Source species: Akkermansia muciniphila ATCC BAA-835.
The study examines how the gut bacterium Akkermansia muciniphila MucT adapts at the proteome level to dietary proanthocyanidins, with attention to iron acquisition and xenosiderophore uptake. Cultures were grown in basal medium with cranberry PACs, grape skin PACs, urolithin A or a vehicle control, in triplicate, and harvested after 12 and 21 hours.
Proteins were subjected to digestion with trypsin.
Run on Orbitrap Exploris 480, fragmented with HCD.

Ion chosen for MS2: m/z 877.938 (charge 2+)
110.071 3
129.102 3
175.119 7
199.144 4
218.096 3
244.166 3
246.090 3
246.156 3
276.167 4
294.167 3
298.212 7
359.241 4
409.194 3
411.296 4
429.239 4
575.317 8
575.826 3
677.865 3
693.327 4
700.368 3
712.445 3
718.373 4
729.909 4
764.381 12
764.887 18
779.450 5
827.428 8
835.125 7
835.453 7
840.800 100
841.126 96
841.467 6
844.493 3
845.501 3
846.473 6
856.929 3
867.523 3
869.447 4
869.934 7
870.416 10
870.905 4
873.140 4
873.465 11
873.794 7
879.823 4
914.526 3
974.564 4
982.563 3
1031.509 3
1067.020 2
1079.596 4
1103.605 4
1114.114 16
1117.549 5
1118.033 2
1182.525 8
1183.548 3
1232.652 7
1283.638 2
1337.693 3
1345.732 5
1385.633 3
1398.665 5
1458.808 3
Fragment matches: 175.119: y1+; 110.071: H immonium
Sequence: EKLPTHIACIMDGNGR (prob. 50%); or KELPTHIACIMDGNGR (prob. 5%)
These differ by one swap of neighbours.
Looks chimeric with: VVVLLEEKKLTEEAR (2+), giving 199.144: b2+; 246.156: y2+; 298.212: b3+; 411.296: b4+; 718.373: y6+; 846.473: y7+; 974.564: y8+; 1103.605: y9+; 1232.652: y10+; 1345.732: y11+; 1458.808: y12+